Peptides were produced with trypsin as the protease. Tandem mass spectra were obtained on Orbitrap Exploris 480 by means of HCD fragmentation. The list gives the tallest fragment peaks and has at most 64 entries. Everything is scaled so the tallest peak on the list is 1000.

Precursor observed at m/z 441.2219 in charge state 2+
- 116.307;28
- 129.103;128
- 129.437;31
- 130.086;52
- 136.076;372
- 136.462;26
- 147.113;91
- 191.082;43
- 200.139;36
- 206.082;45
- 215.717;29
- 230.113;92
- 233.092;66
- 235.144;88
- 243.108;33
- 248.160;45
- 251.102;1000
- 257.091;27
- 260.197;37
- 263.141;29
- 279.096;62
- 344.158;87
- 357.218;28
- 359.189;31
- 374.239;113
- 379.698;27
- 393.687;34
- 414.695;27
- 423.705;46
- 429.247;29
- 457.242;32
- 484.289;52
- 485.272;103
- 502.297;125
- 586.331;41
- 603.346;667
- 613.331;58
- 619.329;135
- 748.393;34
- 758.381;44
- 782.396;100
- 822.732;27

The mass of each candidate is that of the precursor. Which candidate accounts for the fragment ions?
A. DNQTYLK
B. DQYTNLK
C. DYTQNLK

C; DYTQNLK. The b and y ion matches total 2 for A, 3 for B and 6 for C.

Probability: 0.99
Interpreted peaks: y(1)-H2O at 129.103, y(1)-NH3 at 130.086, imm(Y) at 136.076, y(1) at 147.113, int TQ at 230.113, int QN at 243.108, a(2) at 251.102, y(2) at 260.197, b(2) at 279.096, int TQN at 344.158, y(3)-NH3 at 357.218, y(3) at 374.239, int TQNL at 457.242, y(4)-H2O at 484.289, y(4)-NH3 at 485.272, y(4) at 502.297, y(5) at 603.346, y(6)-H2O at 748.393